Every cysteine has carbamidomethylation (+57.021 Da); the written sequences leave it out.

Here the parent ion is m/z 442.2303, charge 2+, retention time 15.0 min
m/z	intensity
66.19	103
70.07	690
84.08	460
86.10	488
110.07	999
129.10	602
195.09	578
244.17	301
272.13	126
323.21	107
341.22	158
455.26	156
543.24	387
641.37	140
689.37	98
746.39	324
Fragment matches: {"y2": 244.17, "y3": 341.22, "y5": 455.26, "y7": 689.37, "y8": 746.39, "b2": 195.09, "b6": 543.24, "b6++": 272.13, "y1-H2O": 129.10, "y3-H2O": 323.21, "immonium P": 70.07, "immonium K-NH3": 84.08, "immonium H": 110.07}
Proposed sequence: HGPHGGPPK
P(correct): 99%
Matched intensity: 87%; Taxon: Mus musculus; Order not shown by the fragments: P3-H4, P8-K9

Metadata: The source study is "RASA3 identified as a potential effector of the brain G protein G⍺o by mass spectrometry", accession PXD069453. The specimen is from Mus musculus. Sample conditions: material: whole brain lysate immunoprecipitate; treatment: control IgG IP; extract: gel plug in-gel tryptic digest. Peptides were produced with trypsin as the protease. Which instrument? Q Exactive Plus.